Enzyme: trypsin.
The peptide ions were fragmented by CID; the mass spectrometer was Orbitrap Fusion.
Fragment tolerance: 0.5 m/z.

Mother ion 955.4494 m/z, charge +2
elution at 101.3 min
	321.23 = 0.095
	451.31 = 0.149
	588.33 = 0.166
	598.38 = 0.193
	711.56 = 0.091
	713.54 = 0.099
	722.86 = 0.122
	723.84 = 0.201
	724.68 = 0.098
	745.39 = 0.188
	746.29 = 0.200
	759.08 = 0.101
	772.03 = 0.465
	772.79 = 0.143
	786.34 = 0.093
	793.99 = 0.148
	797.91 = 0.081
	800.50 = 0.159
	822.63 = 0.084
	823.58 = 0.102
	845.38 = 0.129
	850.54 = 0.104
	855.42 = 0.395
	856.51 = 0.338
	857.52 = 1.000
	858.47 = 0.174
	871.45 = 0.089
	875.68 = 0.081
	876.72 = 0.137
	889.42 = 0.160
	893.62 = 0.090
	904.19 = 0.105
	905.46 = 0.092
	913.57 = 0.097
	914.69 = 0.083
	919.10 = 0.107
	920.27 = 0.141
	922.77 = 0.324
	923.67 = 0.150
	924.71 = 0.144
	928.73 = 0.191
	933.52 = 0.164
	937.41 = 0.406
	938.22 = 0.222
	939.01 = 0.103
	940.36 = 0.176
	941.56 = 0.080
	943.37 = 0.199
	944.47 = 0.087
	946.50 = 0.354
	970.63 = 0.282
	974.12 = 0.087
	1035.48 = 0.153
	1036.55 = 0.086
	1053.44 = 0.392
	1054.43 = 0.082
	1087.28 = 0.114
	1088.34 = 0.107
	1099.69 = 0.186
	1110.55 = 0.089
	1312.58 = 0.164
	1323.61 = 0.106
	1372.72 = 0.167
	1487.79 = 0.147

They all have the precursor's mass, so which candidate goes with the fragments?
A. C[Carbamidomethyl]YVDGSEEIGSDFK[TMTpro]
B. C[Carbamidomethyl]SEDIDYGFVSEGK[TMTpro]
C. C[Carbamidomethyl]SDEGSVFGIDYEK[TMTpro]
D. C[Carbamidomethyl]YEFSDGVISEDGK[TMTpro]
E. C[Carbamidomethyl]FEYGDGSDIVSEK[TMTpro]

Choice A, C[Carbamidomethyl]YVDGSEEIGSDFK[TMTpro].

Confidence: 0.99
Ions assigned: 451.31 (y(1)) | 598.38 (y(2)) | 713.54 (y(3)) | 800.50 (y(4)) | 857.52 (y(5)) | 970.63 (y(6)) | 1099.69 (y(7)) | 1372.72 (y(10)) | 1487.79 (y(11)) | 793.99 (y(12)++) | 875.68 (y(13)++) | 940.36 (b(8)) | 1053.44 (b(9)) | 1110.55 (b(10)) | 1312.58 (b(12)) | 1035.48 (b(9)-H2O) | 946.50 (p-H2O++) | 858.47 (y(5) M+1) | 1036.55 (b(9)-H2O M+1) | 1054.43 (b(9) M+1)